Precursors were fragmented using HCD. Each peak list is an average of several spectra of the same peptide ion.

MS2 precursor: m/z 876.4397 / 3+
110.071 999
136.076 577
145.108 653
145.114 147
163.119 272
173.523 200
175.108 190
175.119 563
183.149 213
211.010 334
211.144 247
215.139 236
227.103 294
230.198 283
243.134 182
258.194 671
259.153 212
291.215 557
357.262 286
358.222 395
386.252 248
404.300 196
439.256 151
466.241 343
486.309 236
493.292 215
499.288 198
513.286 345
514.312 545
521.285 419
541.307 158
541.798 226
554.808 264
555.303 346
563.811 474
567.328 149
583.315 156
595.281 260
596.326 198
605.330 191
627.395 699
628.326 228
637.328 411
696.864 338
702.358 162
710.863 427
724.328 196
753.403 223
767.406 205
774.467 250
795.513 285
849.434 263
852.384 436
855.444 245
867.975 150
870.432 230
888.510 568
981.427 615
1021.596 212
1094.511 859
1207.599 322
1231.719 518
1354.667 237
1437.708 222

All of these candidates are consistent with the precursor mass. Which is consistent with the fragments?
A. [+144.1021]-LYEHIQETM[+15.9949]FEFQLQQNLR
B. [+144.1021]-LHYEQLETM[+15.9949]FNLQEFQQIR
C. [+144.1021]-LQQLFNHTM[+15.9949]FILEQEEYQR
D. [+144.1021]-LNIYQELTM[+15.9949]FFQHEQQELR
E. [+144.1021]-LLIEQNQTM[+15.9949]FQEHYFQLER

Option C: [+144.1021]-LQQLFNHTM[+15.9949]FILEQEEYQR.

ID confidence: 99%
Interpreted peaks: 110.071 is immonium H, 1094.511 is y8, 627.395 is b4, 258.194 is b1, 145.108 is intact tag, 981.427 is y7, 136.076 is immonium Y, 888.510 is b6, 175.119 is y1, 514.312 is b3, 563.811 is b8^2+, 852.384 is y6, 710.863 is b10^2+, 521.285 is M[+15.9949]FIL internal, 637.328 is b9^2+, 555.303 is b8-NH3^2+, 513.286 is b7^2+, 466.241 is y3, 1207.599 is y9, 230.198 is a1, 554.808 is b8-H2O^2+, 595.281 is y4, 774.467 is b5, 386.252 is b2, 1354.667 is y10, 215.139 is LE-CO internal, 628.326 is b9-H2O^2+, 1437.708 is y11-CH4SO, 767.406 is b11^2+, 724.328 is y5, 243.134 is LE internal